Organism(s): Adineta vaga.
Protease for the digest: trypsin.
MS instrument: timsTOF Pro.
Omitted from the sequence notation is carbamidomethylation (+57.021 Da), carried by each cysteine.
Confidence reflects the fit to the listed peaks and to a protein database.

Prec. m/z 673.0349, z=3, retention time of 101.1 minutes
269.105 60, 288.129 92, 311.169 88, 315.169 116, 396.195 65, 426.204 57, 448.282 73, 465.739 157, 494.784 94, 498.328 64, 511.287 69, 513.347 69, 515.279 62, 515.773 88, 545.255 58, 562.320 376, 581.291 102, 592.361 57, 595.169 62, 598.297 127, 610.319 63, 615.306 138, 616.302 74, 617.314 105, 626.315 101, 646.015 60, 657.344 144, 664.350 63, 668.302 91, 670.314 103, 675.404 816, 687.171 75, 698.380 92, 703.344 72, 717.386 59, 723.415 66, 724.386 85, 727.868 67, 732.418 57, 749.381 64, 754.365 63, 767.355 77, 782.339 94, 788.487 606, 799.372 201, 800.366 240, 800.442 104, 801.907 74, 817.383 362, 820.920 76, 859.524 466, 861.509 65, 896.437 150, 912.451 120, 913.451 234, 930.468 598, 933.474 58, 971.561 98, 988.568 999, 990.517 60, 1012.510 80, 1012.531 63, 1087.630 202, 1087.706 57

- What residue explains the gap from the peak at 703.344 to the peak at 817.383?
  The gap comes to 114.039. The residue that fits is asparagine (N), residue mass 114.043.

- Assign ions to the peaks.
  * 311.169 = b3-H2O+
* 315.169 = int SNI
* 494.784 = y9++
* 562.320 = y5+
* 598.297 = b5-H2O+
* 616.302 = b5+
* 675.404 = y6+
* 703.344 = b6+
* 788.487 = y7+
* 799.372 = b7-H2O+
* 817.383 = b7+
* 859.524 = y8+
* 912.451 = b8-H2O+
* 930.468 = b8+
* 988.568 = y9+
* 1012.510 = b9-NH3+
* 1087.630 = y10+

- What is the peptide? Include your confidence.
  INTWTSNIVEAILNSLTK (99%)

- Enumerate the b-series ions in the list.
  b5, b6, b7 and b8.

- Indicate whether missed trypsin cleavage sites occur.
  No missed sites.